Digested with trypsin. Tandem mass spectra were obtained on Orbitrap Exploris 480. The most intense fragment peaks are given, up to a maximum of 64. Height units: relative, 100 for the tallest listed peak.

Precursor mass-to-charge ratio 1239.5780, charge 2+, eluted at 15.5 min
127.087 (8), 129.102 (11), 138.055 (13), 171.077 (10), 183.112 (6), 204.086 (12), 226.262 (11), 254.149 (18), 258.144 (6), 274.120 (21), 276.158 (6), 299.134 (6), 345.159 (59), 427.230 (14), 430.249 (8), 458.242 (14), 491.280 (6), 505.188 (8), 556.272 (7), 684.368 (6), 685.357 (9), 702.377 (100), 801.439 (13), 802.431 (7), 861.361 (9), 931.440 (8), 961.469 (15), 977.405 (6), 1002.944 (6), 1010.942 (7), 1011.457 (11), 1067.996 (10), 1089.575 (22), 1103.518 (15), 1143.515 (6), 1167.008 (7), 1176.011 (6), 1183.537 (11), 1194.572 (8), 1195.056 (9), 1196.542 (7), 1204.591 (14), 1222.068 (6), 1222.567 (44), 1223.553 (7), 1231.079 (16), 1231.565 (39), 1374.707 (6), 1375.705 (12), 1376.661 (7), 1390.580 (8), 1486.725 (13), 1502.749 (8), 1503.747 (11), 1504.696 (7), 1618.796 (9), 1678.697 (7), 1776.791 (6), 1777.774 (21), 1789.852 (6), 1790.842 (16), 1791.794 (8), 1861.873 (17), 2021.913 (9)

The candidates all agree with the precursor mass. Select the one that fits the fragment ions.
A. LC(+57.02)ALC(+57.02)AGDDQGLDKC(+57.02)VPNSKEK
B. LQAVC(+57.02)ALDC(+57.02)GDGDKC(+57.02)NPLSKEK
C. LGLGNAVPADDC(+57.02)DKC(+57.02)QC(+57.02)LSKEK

The answer is A.

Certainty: 99%
What each peak is: y1-H2O 129.10, y2-H2O 258.14, b2 274.12, y2 276.16, int. PNS 299.13, b3 345.16, int. PNSK 427.23, a4 430.25, b4 458.24, y4 491.28, int. C(+57.02)ALC(+57.02) 505.19, int. PNSKE 556.27, y6-H2O 684.37, y6-NH3 685.36, y6 702.38, y7 801.44, b8 861.36, y8 961.47, y18++ 1010.94, y9 1089.58, y10 1204.59, p-NH3++ 1231.08, y12 1374.71, y13 1502.75, y13 isotope 1503.75, b16 1776.79, y16 1789.85